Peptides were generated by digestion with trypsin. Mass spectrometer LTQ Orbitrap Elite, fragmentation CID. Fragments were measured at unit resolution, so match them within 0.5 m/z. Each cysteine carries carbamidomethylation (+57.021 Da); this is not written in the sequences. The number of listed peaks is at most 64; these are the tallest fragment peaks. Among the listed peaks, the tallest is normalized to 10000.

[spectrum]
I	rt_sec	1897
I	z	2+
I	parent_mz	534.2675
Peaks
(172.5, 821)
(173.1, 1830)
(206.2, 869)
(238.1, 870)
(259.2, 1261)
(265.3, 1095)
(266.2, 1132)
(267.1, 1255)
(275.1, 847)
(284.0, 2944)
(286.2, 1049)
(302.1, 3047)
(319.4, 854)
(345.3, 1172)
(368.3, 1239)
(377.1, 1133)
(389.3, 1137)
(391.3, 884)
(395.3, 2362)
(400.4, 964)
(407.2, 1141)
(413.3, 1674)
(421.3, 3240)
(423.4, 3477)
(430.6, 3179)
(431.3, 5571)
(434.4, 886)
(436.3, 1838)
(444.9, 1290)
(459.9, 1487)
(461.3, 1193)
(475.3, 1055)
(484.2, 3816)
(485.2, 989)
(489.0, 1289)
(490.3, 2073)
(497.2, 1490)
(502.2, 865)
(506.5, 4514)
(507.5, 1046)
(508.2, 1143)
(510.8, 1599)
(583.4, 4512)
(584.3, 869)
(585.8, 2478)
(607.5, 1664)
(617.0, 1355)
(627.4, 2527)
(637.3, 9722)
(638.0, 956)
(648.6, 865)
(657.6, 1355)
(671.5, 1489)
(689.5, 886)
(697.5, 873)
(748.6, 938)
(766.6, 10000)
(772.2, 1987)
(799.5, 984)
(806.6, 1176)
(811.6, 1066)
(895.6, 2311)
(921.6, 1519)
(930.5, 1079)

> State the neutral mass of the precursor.
Subtract 1.00728 from the m/z and multiply the result by 2: 1066.520 Da.

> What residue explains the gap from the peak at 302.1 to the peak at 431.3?
The difference is 129.2, which corresponds to glutamate (E), residue mass 129.0.

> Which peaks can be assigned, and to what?
y3 at 423.4; y5 at 637.3; y5²⁺ at 319.4; y6 at 766.6; y7 at 895.6; b2 at 173.1; b3 at 302.1; b4 at 431.3; b8 at 921.6; b6-H2O at 627.4

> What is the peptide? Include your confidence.
DGEELTYLK - 95%

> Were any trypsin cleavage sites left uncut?
No missed cleavages.

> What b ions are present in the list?
b2, b3, b4 and b8.

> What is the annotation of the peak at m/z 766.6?
m/z 766.6 represents y6, namely the last 6 residues (ELTYLK), charge 1+.